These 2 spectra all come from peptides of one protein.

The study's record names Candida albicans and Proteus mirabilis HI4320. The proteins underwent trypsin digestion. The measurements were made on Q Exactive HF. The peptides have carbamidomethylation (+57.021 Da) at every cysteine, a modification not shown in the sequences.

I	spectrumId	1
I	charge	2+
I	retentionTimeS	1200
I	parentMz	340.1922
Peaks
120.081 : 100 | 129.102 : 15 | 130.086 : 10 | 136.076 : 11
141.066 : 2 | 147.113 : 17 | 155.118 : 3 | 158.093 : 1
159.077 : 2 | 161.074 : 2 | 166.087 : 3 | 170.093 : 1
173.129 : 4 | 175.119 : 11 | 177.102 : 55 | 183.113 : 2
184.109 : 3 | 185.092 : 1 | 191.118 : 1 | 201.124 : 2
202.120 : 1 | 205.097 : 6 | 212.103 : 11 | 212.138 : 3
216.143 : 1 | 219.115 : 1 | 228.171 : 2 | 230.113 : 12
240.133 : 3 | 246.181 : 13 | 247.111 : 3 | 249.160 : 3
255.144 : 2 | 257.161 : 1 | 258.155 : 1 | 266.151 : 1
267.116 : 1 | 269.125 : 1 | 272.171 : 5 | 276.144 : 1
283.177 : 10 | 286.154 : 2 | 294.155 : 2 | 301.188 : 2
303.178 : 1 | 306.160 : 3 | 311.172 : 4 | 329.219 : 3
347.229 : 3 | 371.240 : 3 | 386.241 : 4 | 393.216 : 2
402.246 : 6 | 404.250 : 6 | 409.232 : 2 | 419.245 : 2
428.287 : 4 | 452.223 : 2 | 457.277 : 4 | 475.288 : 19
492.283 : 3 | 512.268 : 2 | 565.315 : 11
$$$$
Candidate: GFAGTVK
Posterior probability: 0.99
Labelled peaks: 147.11: y1, 246.18: y2, 347.23: y3, 404.25: y4, 475.29: y5, 205.10: b2, 129.10: y1-H2O, 130.09: y1-NH3, 228.17: y2-H2O, 329.22: y3-H2O, 386.24: y4-H2O, 457.28: y5-H2O, 177.10: a2, 141.07: int(GT-H2O), 159.08: int(GT), 173.13: int(TV-CO), 183.11: int(TV-H2O), 201.12: int(TV), 212.10: int(AGT-H2O), 230.11: int(AGT), 120.08: Imm-F

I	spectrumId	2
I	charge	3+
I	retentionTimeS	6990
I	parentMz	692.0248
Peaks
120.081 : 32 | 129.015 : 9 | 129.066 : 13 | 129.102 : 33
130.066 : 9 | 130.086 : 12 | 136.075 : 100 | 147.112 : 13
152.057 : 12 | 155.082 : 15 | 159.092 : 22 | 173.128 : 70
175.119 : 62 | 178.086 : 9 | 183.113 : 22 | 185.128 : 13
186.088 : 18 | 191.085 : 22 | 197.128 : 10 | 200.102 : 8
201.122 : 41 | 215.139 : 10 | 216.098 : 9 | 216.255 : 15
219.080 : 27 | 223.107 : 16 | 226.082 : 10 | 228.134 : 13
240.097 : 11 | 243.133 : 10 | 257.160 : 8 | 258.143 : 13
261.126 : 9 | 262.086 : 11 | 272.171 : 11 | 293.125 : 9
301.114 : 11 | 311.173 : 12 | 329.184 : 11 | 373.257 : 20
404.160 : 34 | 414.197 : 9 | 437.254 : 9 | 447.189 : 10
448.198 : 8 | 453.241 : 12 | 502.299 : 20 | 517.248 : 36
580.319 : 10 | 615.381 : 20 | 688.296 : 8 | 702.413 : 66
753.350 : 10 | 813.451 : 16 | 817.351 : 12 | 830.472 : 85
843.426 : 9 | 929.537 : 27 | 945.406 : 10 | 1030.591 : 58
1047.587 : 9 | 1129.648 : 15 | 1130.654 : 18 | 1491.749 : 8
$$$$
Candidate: M(ox)AGQLGNEQVTVQSLEVVR
Posterior probability: 0.99
Labelled peaks: 175.12: y1, 373.26: y3, 502.30: y4, 615.38: y5, 702.41: y6, 830.47: y7, 929.54: y8, 1030.59: y9, 1129.65: y10, 219.08: b2, 404.16: b4, 517.25: b5, 817.35: b8, 945.41: b9, 257.16: y2-NH3, 813.45: y7-NH3, 155.08: b2-CH4SO, 753.35: b8-CH4SO, 191.09: a2, 129.07: int(AG), 173.13: int(VT-CO), 183.11: int(VT-H2O), 186.09: int(GQ), 201.12: int(VT), 215.14: int(LE-CO), 216.10: int(QS), 228.13: int(QV), 243.13: int(LE), 301.11: int(GNE), 311.17: int(QVT-H2O), 329.18: int(QVT), 414.20: int(LGNE), 1130.65: y10 iso1

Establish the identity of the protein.
Large ribosomal subunit protein uL3 (rplC, B4F1I4, Proteus mirabilis).

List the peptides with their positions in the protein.
GFAGTVK (117-123), MAGQLGNEQVTVQSLEVVR (161-179).

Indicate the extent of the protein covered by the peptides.
Coverage: 26 of 209 residues, 12%.